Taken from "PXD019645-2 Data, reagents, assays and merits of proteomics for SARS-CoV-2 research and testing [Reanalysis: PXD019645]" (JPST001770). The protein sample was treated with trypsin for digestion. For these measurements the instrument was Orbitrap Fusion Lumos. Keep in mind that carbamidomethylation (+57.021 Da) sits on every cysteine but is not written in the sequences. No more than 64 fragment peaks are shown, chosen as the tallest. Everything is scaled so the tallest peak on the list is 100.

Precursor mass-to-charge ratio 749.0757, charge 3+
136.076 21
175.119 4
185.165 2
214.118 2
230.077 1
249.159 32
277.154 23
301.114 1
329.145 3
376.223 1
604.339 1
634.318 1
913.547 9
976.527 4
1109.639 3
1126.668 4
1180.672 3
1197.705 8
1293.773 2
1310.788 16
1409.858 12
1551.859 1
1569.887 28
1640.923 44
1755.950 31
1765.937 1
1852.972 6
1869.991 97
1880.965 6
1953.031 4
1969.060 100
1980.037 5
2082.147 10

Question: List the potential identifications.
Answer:
#1 YLVNDACVLAGRPLVSASALR	0.99

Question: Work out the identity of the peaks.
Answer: 136.076 immonium Y, 175.119 y1, 214.118 int. VN, 230.077 int. ND, 249.159 a2, 277.154 b2, 301.114 int. NDA, 329.145 int. VND, 376.223 b3, 604.339 y6, 913.547 y9, 976.527 y19-NH3^2+, 1109.639 y11-NH3, 1126.668 y11, 1180.672 y12-NH3, 1197.705 y12, 1293.773 y13-NH3, 1310.788 y13, 1409.858 y14, 1569.887 y15, 1640.923 y16, 1755.950 y17, 1852.972 y18-NH3, 1869.991 y18, 1969.060 y19, 2082.147 y20

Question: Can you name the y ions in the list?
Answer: y1, y6, y9, y11, y12, y13, y14, y15, y16, y17, y18, y19 and y20.

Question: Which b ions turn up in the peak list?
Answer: b2 and b3.